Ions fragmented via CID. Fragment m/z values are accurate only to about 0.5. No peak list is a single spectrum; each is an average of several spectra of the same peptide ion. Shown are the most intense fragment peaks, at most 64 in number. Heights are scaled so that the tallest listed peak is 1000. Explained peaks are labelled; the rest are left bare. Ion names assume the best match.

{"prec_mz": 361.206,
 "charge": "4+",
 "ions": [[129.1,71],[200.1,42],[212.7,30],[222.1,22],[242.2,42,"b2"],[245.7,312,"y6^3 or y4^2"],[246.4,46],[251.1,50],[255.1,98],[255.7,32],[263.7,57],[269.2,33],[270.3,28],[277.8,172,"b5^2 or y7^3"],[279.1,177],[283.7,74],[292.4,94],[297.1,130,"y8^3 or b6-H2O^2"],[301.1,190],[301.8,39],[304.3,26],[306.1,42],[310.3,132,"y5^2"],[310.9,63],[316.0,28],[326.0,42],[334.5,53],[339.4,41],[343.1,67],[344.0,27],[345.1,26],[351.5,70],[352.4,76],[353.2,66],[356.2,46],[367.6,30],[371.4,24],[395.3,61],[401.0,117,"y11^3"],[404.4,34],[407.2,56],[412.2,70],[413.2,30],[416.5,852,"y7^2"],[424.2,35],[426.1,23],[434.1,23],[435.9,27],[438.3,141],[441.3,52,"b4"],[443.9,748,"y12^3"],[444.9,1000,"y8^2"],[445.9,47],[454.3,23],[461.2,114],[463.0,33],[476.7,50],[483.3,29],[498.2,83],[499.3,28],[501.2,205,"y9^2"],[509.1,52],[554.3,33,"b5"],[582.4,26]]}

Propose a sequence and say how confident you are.
LKAQLGPDESKQK (confidence 0.99)

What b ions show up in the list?
b2, b4 and b5.

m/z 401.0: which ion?
m/z 401.0 is due to y11^3, that is, the last 11 residues (AQLGPDESKQK), charge 3+.

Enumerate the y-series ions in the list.
y5, y7, y8, y9, y11 and y12.

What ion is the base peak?
m/z 444.9 = y8^2; the last 8 residues (GPDESKQK), charge 2+.